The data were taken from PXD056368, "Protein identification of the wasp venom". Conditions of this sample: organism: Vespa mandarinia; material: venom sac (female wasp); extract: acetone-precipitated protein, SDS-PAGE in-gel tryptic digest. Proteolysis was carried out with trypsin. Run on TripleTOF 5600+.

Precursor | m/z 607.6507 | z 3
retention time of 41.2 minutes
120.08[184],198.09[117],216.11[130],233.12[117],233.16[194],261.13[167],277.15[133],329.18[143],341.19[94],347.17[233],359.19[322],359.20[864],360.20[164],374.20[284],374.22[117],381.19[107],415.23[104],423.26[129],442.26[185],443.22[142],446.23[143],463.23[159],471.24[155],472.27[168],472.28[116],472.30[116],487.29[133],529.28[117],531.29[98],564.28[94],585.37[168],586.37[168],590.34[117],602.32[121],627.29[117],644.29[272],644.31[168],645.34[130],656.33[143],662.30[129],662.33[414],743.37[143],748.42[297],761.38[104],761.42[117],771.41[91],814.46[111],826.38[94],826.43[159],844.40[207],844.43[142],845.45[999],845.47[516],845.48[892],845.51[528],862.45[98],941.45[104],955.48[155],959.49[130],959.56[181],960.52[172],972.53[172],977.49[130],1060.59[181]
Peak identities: y3+ (359.20) | y4+ (472.28) | y5+ (585.37) | y6+ (748.42) | y7+ (845.48) | y9+ (1060.59) | b3+ (347.17) | b6+ (662.33) | b7+ (761.38) | b8+ (862.45) | y3-H2O+ (341.19) | b5-H2O+ (529.28) | b6-H2O+ (644.31) | b7-H2O+ (743.37) | b8-H2O+ (844.43) | int PYIL (487.29) | imm F (120.08)
Sequence: QAFLSDVTNPYILPDK, probability 99%
Modified residues: none
Intensity explained: 34%
Bonds covered: 9 of 15
Observed mass: 1819.930 Da
Residues whose order the peaks leave open: Q1-F3, L4-D6, P14-K16